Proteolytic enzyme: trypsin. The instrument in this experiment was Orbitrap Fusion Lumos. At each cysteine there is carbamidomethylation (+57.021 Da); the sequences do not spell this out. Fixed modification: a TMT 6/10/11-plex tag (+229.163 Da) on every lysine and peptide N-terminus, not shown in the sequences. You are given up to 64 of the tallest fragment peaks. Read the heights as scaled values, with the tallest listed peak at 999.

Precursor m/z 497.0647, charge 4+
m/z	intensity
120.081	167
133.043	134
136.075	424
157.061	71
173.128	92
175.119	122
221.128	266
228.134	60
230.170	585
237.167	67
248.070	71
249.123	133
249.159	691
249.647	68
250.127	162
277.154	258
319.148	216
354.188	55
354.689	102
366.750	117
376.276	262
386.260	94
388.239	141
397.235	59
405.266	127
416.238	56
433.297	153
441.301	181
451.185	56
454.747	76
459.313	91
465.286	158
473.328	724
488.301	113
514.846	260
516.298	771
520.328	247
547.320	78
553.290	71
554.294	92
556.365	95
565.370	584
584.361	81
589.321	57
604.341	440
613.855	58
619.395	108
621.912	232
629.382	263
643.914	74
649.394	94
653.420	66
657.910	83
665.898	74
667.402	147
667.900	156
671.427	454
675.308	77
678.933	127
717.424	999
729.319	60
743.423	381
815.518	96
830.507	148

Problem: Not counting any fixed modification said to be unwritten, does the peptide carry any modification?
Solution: Negative.

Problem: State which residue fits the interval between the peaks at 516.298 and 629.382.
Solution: The match is leucine or isoleucine (L/I): gap 113.084, residue mass 113.084.

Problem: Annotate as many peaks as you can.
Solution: 230.170 -> cleaved tag | 237.167 -> y2++ | 376.276 -> y1 | 388.239 -> b2 | 473.328 -> y2 | 488.301 -> a3 | 514.846 -> y5++ | 516.298 -> b3 | 556.365 -> y3-H2O | 565.370 -> y6++ | 621.912 -> y7++ | 629.382 -> b4 | 649.394 -> b8-NH3++ | 653.420 -> y4-H2O | 657.910 -> b8++ | 671.427 -> y4 | 678.933 -> y8++ | 743.423 -> b5

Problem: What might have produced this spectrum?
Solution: {"ASQLNITKPTPK": "confident"}

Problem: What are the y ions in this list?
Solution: y1, y2, y4, y5, y6, y7 and y8.